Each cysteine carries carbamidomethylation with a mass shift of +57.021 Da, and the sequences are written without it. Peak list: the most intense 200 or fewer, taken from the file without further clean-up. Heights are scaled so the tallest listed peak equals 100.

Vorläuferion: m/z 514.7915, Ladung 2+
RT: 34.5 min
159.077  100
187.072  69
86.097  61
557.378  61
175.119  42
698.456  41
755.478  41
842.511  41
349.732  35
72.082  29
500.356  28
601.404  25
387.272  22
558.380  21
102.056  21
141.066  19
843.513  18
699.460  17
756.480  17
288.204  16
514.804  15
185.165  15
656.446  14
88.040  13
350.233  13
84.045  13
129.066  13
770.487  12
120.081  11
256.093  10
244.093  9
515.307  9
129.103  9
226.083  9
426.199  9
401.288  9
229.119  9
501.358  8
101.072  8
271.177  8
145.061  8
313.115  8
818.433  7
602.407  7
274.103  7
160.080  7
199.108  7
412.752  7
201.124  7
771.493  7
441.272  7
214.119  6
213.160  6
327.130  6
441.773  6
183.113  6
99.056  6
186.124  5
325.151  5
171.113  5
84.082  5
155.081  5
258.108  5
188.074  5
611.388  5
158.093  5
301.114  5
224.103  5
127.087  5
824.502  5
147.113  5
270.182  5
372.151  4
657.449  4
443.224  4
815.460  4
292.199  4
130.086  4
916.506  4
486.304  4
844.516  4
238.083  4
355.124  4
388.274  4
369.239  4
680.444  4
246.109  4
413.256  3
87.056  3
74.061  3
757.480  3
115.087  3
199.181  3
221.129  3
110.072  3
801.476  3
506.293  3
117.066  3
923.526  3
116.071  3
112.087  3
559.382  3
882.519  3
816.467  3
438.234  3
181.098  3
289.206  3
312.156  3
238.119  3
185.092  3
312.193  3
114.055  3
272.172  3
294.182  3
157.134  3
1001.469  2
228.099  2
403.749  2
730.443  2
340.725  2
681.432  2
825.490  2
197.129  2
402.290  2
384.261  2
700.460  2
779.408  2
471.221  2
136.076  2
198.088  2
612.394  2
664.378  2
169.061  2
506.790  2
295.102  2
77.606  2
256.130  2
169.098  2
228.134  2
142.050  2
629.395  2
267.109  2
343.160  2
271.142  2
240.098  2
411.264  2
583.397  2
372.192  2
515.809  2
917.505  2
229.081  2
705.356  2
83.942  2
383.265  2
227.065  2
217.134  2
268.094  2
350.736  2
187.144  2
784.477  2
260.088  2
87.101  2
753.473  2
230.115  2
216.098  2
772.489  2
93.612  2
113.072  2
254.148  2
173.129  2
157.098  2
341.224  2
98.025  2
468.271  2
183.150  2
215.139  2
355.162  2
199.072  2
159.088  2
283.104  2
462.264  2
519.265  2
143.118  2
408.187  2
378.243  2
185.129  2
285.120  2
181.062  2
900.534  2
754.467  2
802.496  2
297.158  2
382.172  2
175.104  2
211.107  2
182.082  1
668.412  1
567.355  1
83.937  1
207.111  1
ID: DASGPTLVLR (very high, 99%)
Mods: none
Calculated mass: 1027.5662 Da
Mass error: +2.2 ppm
Cleavages seen: 8 of 9
Fragment assignments:
* 72.082 = imm(V)
* 74.061 = imm(T)
* 86.097 = imm(L/I)
* 87.101 = imm(L/I) iso1
* 88.040 = a1+
* 112.087 = imm(R-NH3)
* 117.066 = int(SG-CO)
* 127.087 = int(GP-CO)
* 145.061 = int(SG)
* 155.081 = int(GP)
* 158.093 = y1-NH3+
* 159.077 = a2+
* 160.080 = a2+ iso1
* 169.061 = b2-H2O+
* 171.113 = int(PT-CO)
* 175.119 = y1+
* 181.098 = int(PT-H2O)
* 185.165 = int(LV-CO)
* 187.072 = b2+
* 187.144 = int(TL-CO)
* 188.074 = b2+ iso1
* 197.129 = int(TL-H2O)
* 198.088 = int(ASG-H2O)
* 199.108 = int(PT)
* 213.160 = int(LV)
* 215.139 = int(TL)
* 216.098 = int(ASG)
* 238.119 = int(GPT-H2O)
* 246.109 = a3+
* 256.093 = b3-H2O+
* 256.130 = int(GPT)
* 271.177 = y2-NH3+
* 274.103 = b3+
* 288.204 = y2+
* 289.206 = y2+ iso1
* 292.199 = y5-H2O++
* 294.182 = int(PTL-H2O)
* 312.193 = int(PTL)
* 313.115 = b4-H2O+
* 340.725 = y6-H2O++
* 341.224 = y6-H2O++ iso1
* 343.160 = int(SGPT)
* 349.732 = y6++
* 350.233 = y6++ iso1
* 350.736 = y6++ iso2
* 369.239 = y7-H2O++
* 378.243 = y7++
* 387.272 = y3+
* 388.274 = y3+ iso1
* 412.752 = y8-H2O++
* 413.256 = y8-H2O++ iso1
* 500.356 = y4+
* 501.358 = y4+ iso1
* 583.397 = y5-H2O+
* 601.404 = y5+
* 602.407 = y5+ iso1
* 680.444 = y6-H2O+
* 681.432 = y6-NH3+
* 698.456 = y6+
* 699.460 = y6+ iso1
* 700.460 = y6+ iso2
* 755.478 = y7+
* 756.480 = y7+ iso1
* 757.480 = y7+ iso2
* 824.502 = y8-H2O+
* 825.490 = y8-NH3+
* 842.511 = y8+
* 843.513 = y8+ iso1
* 844.516 = y8+ iso2

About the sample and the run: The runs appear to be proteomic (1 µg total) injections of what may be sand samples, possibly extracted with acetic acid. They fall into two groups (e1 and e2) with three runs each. Proteolytic enzyme: trypsin. The spectra were recorded with HCD fragmentation.